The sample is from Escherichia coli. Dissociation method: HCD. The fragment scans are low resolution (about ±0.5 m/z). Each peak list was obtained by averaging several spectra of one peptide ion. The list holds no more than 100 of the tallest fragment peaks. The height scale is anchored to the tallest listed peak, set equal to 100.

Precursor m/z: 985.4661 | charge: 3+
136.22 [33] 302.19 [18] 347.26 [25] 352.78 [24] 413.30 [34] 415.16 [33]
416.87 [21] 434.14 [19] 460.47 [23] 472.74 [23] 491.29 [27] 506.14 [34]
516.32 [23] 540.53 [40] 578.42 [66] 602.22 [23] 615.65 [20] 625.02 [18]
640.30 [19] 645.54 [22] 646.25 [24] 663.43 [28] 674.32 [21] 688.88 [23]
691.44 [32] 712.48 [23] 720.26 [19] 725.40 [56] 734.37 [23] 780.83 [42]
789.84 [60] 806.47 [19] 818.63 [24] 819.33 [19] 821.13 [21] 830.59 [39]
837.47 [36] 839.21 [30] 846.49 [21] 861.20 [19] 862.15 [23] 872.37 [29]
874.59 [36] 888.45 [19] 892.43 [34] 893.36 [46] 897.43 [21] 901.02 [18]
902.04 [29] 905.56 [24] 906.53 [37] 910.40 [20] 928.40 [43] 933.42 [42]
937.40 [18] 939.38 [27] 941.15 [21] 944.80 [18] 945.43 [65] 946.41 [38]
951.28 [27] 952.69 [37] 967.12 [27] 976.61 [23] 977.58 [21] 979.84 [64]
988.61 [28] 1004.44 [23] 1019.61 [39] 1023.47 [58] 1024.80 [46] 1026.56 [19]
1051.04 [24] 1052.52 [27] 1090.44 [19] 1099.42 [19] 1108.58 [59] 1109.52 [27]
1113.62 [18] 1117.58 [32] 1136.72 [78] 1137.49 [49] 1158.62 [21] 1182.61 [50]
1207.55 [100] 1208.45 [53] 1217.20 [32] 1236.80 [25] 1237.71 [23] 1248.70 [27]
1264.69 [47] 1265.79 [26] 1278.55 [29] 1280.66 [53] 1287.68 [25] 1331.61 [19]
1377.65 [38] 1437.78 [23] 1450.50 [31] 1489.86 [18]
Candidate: HFEETDDAYVAGNQIQIMSQVSGSVTK (firm, 99%)
Elemental formula: C126H196N34O46S
Theoretical neutral mass: 2953.3764 Da
Organism: Escherichia coli
Order not fixed by the main ion series: H1-A8, G12-N13, S19-V21, V25-K27
Assignments: {"136.22": "imm. Y", "347.26": "y3", "434.14": "y4", "491.29": "y5", "578.42": "y6", "725.40": "b13^2", "839.21": "y16^2", "874.59": "y17^2", "892.43": "y9", "901.02": "b16-H2O^2", "910.40": "b16^2", "945.43": "b8", "946.41": "b8 iso1", "979.84": "p-H2O^3", "1023.47": "y10", "1090.44": "b9-H2O", "1108.58": "b9", "1109.52": "b9 iso1", "1136.72": "y11", "1207.55": "b10", "1208.45": "b10 iso1", "1264.69": "y12", "1265.79": "y12 iso1", "1278.55": "b11", "1377.65": "y13"}